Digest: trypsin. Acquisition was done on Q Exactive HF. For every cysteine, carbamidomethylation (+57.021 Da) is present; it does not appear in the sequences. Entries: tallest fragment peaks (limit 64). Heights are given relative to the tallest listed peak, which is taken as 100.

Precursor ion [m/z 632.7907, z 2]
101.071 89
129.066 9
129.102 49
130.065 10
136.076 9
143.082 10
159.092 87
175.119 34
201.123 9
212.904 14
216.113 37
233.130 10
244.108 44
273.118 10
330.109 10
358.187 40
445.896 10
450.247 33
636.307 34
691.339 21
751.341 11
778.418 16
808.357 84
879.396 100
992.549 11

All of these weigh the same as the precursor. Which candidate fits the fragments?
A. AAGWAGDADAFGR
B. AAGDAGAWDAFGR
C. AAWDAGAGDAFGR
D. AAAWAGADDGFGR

The peptide is AAGWAGDADAFGR (A).

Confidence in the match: 99%
Ion assignments:
- int AG-CO, 101.071
- int AG, 129.066
- b2, 143.082
- imm W, 159.092
- y1, 175.119
- int GW-CO, 216.113
- int GW, 244.108
- y4, 450.247
- y6, 636.307
- y7, 751.341
- y8, 808.357
- y9, 879.396